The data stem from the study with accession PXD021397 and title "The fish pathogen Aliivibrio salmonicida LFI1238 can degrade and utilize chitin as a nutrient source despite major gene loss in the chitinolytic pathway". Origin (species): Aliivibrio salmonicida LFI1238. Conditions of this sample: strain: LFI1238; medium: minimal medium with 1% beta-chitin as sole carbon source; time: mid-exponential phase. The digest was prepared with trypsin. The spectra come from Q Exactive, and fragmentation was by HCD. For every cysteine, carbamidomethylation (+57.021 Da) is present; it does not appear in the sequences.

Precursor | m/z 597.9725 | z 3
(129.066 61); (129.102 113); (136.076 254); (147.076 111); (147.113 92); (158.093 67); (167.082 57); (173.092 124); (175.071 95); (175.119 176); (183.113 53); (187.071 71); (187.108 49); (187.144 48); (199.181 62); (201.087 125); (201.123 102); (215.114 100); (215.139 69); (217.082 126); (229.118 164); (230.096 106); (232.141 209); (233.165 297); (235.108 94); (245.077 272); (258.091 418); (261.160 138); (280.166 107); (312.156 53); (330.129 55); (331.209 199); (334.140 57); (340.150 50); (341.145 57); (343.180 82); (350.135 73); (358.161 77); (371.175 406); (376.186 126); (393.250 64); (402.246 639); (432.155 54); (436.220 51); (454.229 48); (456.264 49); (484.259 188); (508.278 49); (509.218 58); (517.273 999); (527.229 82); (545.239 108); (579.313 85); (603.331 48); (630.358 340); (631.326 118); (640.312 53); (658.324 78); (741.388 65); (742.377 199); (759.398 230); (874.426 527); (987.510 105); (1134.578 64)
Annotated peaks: 175.119 -> y1+, 232.141 -> y2+, 331.209 -> y3+, 402.246 -> y4+, 517.273 -> y5+, 630.358 -> y6+, 759.398 -> y7+, 874.426 -> y8+, 987.510 -> y9+, 1134.578 -> y10+, 175.071 -> b2+, 432.155 -> b4+, 545.239 -> b5+, 658.324 -> b6+, 158.093 -> y1-NH3+, 215.114 -> y2-NH3+, 741.388 -> y7-H2O+, 742.377 -> y7-NH3+, 527.229 -> b5-H2O+, 640.312 -> b6-H2O+, 147.076 -> a2+, 187.071 -> int. DA, 201.123 -> int. ID-CO, 217.082 -> int. DE-CO, 229.118 -> int. ID, 230.096 -> int. PC-CO, 233.165 -> int. IF-CO, 245.077 -> int. DE, 258.091 -> int. PC, 261.160 -> int. IF, 340.150 -> int. IDE-H2O, 358.161 -> int. IDE, 371.175 -> int. PCI, 376.186 -> int. FID, 484.259 -> int. PCII, 631.326 -> int. PCIIF
Hits:
#1 SSPCIIFIDEIDAVGR, probability 99%
Modifications: only the fixed ones
Chemical formula: C78H126N20O26S
Monoisotopic mass: 1790.8873 Da
Error: +4.7 ppm
Bond coverage: 13 of 15
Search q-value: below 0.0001
Source protein: ATP-dependent zinc metalloprotease FtsH (hflB, B6END6)
Taxon: Aliivibrio salmonicida
Precursor neutral mass: 1790.896 Da